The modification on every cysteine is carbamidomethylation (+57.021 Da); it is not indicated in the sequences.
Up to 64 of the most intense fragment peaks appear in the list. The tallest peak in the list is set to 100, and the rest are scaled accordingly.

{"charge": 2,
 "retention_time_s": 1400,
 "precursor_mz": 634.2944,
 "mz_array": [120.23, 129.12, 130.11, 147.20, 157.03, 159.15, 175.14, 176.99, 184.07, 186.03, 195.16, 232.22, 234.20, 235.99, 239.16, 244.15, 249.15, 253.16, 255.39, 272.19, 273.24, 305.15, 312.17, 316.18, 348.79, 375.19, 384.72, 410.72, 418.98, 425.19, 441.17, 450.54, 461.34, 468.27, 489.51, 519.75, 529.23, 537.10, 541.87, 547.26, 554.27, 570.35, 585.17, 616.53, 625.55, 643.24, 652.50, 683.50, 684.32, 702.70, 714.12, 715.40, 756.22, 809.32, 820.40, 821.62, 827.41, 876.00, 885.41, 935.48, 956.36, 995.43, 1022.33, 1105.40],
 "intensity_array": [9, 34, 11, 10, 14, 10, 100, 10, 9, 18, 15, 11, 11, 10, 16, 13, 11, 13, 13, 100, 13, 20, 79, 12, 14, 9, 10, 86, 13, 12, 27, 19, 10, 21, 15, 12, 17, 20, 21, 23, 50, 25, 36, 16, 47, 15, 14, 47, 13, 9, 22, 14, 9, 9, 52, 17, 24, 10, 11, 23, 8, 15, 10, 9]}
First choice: AGGFDHELEHR 99%
Elemental formula: C54H78N18O18
Calculated mass: 1266.5741 Da
Error: +0.1 ppm
Intensity explained: 54%
Bonds covered: 9 of 10
Protein match: Acyl-CoA dehydrogenase (MSMEI_3175, I7FLM8)
Neutral mass: 1266.574 Da
Marked peaks: 175.14 -> y1 | 312.17 -> y2 | 441.17 -> y3 | 554.27 -> y4 | 683.50 -> y5 | 820.40 -> y6 | 410.72 -> y6²⁺ | 935.48 -> y7 | 468.27 -> y7²⁺ | 541.87 -> y8²⁺ | 570.35 -> y9²⁺ | 129.12 -> b2 | 186.03 -> b3 | 585.17 -> b6 | 827.41 -> b8 | 956.36 -> b9 | 157.03 -> y1-H2O | 809.32 -> b8-H2O | 305.15 -> a4 | 625.55 -> parent-H2O²⁺ | 684.32 -> y5 iso1

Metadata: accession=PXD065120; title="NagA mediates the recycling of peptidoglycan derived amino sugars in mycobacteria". Source organism: Mycolicibacterium smegmatis. Sample details: material: whole cells; medium: Middlebrook 7H9; time: mid-exponential phase (OD600 0.8); genotype: nagA deletion mutant. Peptides were produced with trypsin as the protease. The mass spectrometer used for acquisition was Orbitrap Fusion. The fragment scans are low resolution (about ±0.5 m/z).